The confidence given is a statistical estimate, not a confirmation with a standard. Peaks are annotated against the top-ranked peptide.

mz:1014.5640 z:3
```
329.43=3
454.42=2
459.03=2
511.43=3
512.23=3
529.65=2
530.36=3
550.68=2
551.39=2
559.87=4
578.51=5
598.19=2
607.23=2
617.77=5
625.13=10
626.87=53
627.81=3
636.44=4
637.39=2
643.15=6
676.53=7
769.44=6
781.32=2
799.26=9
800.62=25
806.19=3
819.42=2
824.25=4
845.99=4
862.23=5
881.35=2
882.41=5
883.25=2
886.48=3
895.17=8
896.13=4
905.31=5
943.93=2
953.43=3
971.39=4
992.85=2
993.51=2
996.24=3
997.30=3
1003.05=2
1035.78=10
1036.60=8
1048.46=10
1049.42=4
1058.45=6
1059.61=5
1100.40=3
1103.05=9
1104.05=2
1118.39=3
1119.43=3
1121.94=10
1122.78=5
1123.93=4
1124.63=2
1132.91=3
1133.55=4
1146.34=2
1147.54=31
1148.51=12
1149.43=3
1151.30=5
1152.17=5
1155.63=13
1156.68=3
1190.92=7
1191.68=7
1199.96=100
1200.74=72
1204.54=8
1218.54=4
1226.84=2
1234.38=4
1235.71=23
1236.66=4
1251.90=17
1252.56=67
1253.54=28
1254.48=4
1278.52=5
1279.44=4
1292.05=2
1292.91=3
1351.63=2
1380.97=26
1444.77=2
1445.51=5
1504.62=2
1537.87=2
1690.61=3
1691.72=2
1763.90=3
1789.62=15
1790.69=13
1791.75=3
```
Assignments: 799.26 (y7), 1058.45 (y9 +PR(+6.02)), 1155.63 (y10 +P), 1252.56 (y11 +P), 626.87 (y11^2+), 1351.63 (y12 +V), 1537.87 (y14 +GE), 769.44 (y14^2+), 1763.90 (y16 +PE), 882.41 (y16^2+), 1035.78 (y19^2+ +PPL), 1103.05 (y20^2+ +K(+6.02)), 1199.96 (y22^2+ +PP), 800.62 (y22^3+), 1235.71 (y23^2+ +A), 459.03 (b4), 643.15 (b6 +LA), 971.39 (b9 +PPK(+6.02)), 1278.52 (b12 +PPL), 1504.62 (b14 +PE), 845.99 (b16^2+ +GE), 1789.62 (b17 +V), 895.17 (b17^2+), 943.93 (b18^2+ +P), 1121.94 (b21^2+ +PPR(+6.02)), 1380.97 (b26^2+), 625.13 (b6-18), 953.43 (b9-18), 1147.54 (b11-18), 1156.68 (y10 M+1), 1253.54 (y11 M+1), 1279.44 (b12 M+1), 1790.69 (b17 M+1)
Possible identities:
1. LTDELAPPK(+6.02)PPLPEGEVPPPR(+6.02)PPPPEEK(+6.02) (confidence 99%)
Modifications: a heavy SILAC label on K9, a heavy SILAC label on R21 and a heavy SILAC label on K28
Monoisotopic mass: 3040.6619 Da
Mass error: +2.7 ppm
Explained intensity: 61%
Bond coverage: 13 of 27
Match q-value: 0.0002
Protein: Vinculin (Vcl, Q64727)
Protein's organism: Mus musculus

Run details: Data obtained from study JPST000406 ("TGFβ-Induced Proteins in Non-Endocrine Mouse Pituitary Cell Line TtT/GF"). Biological source: Mus musculus. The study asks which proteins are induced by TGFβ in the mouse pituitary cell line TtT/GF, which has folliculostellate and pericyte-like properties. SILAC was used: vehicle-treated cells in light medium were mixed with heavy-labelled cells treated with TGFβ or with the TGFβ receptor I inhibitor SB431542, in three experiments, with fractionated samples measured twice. The sample: strain: TtT/GF; material: cultured cells; silac mix: vehicle (light) and TGFβ (heavy); fraction: fraction 3. The digesting enzyme was trypsin. Spectra were acquired on LTQ Orbitrap. Expect fragment mass errors of up to 0.5 m/z.